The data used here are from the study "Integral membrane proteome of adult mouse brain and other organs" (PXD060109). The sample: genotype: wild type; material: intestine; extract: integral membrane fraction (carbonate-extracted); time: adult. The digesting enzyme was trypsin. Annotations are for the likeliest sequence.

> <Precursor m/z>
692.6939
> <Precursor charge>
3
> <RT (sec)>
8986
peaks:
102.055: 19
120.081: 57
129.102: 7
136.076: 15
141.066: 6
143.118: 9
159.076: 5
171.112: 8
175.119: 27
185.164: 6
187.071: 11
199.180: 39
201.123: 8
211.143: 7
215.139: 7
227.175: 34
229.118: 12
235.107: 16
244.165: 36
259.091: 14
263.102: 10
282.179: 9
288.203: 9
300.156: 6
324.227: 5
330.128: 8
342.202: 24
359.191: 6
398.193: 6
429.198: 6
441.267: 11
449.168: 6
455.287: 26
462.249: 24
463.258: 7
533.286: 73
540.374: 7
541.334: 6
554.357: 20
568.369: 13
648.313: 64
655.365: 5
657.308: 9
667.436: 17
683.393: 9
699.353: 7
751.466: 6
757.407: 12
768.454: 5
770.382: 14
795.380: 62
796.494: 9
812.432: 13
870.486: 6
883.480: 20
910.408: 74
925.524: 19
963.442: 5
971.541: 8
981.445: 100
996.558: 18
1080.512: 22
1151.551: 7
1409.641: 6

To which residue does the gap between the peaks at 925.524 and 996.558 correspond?
The gap amounts to 71.034; the matching residue is alanine (A) at residue mass 71.037.

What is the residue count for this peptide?
18 residues.

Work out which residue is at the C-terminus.
Arginine (R).

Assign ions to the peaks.
y1: 175.119
y2: 288.203
y3: 462.249
y4: 533.286
y5: 648.313
y6: 795.380
y6++: 398.193
y7: 910.408
y8: 981.445
y9: 1080.512
y10: 1151.551
y12: 1409.641
b2: 227.175
b4: 455.287
b5: 568.369
b6: 667.436
b8: 925.524
b9: 996.558
y8-H2O: 963.442
a2: 199.180
a5: 540.374
int. AV-CO: 143.118
int. AD-CO: 159.076
int. AV: 171.112
int. AD: 187.071
int. LD-CO: 201.123
int. LD: 229.118
int. DF-CO: 235.107
int. EE: 259.091
int. DF: 263.102
int. EAV: 300.156
int. EEA: 330.128
int. LLD: 342.202
int. VEEA: 429.198
int. LDLV: 441.267
int. ADFD: 449.168
Imm-E: 102.055
Imm-F: 120.081

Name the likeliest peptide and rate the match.
ILLDLVEEAVADFDAC[Propionamide]IR
Assignment confidence: fairly confident, 90%

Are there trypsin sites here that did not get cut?
It has none.

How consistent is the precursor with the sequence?
Taking 692.6942 as the calculated m/z, the error equals -0.5 ppm.